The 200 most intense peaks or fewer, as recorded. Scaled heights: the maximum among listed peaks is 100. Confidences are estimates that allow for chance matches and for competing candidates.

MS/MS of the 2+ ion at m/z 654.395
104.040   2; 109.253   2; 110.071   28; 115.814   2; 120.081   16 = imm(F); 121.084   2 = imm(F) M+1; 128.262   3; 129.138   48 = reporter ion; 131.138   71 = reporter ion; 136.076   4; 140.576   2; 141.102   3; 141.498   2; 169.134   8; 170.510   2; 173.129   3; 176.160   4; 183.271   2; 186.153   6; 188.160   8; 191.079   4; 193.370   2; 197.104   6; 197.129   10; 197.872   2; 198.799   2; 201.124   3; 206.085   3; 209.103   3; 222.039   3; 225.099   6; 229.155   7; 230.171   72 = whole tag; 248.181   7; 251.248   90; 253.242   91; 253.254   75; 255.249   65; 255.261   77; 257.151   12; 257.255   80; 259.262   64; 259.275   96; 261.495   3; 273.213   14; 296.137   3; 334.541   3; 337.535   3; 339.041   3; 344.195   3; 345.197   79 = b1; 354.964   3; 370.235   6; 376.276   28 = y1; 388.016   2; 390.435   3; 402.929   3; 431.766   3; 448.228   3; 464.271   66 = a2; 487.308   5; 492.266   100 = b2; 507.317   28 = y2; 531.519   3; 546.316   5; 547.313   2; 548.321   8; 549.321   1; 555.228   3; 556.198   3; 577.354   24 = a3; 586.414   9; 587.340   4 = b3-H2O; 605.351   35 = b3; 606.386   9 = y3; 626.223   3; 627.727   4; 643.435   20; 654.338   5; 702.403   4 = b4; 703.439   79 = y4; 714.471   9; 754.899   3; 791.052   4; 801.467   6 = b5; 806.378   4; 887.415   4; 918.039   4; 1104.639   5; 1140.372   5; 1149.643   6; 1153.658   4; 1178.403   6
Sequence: [TMT6plex]-DFLPVMK[TMT6plex] [high]
Chemical formula: C56[13C]8H104N10[15N]2O14S
Calculated monoisotopic mass: 1306.7725 Da
Matched intensity: 41%
Cleavages seen: 6 of 6
Protein: Mediator of RNA polymerase II transcription subunit 23 (MGAL_10B022324, A0A8B6DAF5)
Position in protein: 397-403
Species: Mytilus galloprovincialis
Residues whose order the peaks leave open: none

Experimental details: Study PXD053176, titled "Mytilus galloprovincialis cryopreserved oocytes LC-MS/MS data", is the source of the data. The biological material was derived from Mytilus galloprovincialis. Recorded for this sample: material: oocytes; multiplexed conditions: seawater control, DMSO 1.5 M, ethylene glycol 1.5 M, each cryoprotectant with flash freezing or monitored slow freezing; fraction: 6. The sample was digested using trypsin. Instrument used: LTQ Orbitrap Elite.